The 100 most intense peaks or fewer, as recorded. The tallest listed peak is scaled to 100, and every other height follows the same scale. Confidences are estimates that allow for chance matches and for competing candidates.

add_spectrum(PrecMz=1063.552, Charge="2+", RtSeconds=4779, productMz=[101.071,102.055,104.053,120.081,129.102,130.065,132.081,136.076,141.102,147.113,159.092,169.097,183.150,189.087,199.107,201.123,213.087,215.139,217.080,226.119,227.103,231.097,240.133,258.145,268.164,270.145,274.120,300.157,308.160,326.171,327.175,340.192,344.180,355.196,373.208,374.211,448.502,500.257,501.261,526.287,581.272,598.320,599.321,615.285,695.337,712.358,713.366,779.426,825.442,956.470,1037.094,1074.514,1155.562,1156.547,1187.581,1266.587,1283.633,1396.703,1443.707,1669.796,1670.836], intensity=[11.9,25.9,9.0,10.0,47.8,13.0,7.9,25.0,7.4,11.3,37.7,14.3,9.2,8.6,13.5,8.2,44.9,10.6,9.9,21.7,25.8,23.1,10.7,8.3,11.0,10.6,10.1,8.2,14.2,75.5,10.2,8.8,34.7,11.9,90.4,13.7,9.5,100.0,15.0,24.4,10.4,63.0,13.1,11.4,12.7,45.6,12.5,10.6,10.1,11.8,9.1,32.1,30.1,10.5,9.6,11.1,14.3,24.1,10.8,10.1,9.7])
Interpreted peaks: 101.071: imm(Q), 102.055: a1, 104.053: imm(M), 129.102: y1-18, 147.113: y1, 159.092: imm(W), 199.107: int(PE-28), 201.123: int(IS), 213.087: b2-18, 215.139: int(TL), 226.119: int(PQ), 227.103: int(PE), 231.097: b2, 258.145: y2-18, 274.120: int(SW), 326.171: b3-18, 327.175: b3-18 isotope, 344.180: b3, 355.196: y3-18, 373.208: y3, 374.211: y3 isotope, 526.287: b5-18, 598.320: y5, 599.321: y5 isotope, 695.337: y6-17, 712.358: y6, 713.366: y6 isotope, 825.442: y7, 956.470: y8, 1155.562: y10, 1266.587: y11-17, 1283.633: y11, 1396.703: y12, 1669.796: y14
Sequences that fit:
1) ETLISWLQAQMLNPQPEK	99%
Modifications: none | Molecular formula: C95H152N24O29S | Theoretical neutral mass: 2125.0878 Da | Backbone bonds with an ion: 12 of 17 | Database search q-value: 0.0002 | Protein match: Exportin-T (XPOT, O43592) | Location: 81-98 | Measured neutral mass: 2125.089 Da

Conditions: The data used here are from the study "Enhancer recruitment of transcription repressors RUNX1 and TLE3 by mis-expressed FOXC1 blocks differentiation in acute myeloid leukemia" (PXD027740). This one is from Homo sapiens. Sample conditions: strain: Fujioka; material: cultured cells, crosslinked nuclear lysate; clinical group: acute myeloid leukemia; treatment: FOXC1 antibody pull-down; extract: RIME immunoprecipitate. Protease for the digest: trypsin. Note that the data were acquired on Q Exactive with HCD fragmentation.